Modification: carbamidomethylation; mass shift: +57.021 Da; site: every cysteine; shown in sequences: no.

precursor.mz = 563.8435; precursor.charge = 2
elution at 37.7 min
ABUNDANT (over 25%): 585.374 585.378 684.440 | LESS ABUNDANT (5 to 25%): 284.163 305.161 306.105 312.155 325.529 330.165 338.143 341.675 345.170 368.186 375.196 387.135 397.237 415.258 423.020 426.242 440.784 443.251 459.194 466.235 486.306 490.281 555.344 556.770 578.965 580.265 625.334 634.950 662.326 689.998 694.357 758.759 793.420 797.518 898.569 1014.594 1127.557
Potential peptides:
* LDTIVVTPLR (0.99)
Elemental formula: C51H91N13O15
Theoretical neutral mass: 1125.6758 Da
Share of listed intensity explained: 54%
Bonds covered: 5 of 9
From protein: Heme transporter BhuA (BruAb1_1345, Q57CF7)
Position in protein: 35-44
Species: Brucella abortus
Observed mass: 1125.672 Da
Order not fixed by the main ion series: L1-D2, T7-R10
What each peak is: 312.155 b3-18, 330.165 b3, 415.258 a4, 440.784 y8-18^2, 443.251 b4, 486.306 y4, 585.374 y5, 684.440 y6, 797.518 y7, 898.569 y8

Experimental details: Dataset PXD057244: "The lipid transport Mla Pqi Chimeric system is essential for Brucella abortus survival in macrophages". Sample origin: Brucella abortus. Digestion was done with trypsin. The data come from timsTOF Pro.